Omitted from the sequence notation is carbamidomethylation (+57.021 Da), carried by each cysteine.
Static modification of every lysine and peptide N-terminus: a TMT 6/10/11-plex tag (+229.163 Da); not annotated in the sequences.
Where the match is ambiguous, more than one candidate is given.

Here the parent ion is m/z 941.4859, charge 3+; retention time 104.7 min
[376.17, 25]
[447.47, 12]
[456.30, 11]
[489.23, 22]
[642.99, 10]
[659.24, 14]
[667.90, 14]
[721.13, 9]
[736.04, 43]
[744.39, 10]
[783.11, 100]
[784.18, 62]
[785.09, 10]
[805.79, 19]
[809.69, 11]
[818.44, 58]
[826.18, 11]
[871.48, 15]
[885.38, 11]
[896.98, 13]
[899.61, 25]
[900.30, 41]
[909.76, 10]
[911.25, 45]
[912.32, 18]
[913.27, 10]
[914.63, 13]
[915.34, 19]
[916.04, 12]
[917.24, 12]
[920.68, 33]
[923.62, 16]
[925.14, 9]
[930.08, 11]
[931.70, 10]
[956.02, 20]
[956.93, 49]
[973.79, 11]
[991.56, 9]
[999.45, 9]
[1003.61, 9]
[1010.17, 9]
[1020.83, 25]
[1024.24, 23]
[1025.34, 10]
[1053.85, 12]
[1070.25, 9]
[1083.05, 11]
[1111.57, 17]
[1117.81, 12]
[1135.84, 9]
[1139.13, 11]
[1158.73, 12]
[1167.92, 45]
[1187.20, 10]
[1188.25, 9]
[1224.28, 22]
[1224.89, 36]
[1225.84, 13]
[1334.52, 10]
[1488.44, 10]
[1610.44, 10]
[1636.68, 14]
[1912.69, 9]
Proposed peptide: VTLDEAGNEGSWFYIQPFYK - 99%
Molecular formula: C128[13C]8H194N26[15N]2O37; Theoretical neutral mass: 2821.4369 Da; Explained intensity: 50%; Bond coverage: 8 of 19; Protein: Inositol 1,4,5-trisphosphate-gated calcium channel ITPR1 (Itpr1, P11881); Location: 149-168; Species: Mus musculus
Peaks accounted for: 376.17 = y1+ +K | 783.11 = y4+ +PFY | 911.25 = y5+ +Q | 456.30 = y5++ | 1024.24 = y6+ +I | 1334.52 = y8+ +FY | 667.90 = y8++ | 1083.05 = y16++ | 915.34 = b7+ | 1488.44 = b12+ | 818.44 = b13++ +F | 900.30 = b14++ +Y | 956.93 = b15++ +I | 1020.83 = b16++ +Q | 1224.28 = b19++ +PFY | 973.79 = y14-H2O++ | 736.04 = b12-H2O++ | 784.18 = y4+ 13C | 912.32 = y5+ 13C | 1025.34 = y6+ 13C

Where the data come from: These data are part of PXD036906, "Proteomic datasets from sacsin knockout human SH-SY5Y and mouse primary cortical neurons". Organism(s): Mus musculus. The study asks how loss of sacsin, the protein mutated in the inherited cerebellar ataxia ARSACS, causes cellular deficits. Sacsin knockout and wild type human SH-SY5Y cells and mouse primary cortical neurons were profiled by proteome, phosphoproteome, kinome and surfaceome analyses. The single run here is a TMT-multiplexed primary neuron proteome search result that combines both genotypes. The digesting enzyme was trypsin. Note that fragmentation was by CID. Fragments were measured at unit resolution, so match them within 0.5 m/z.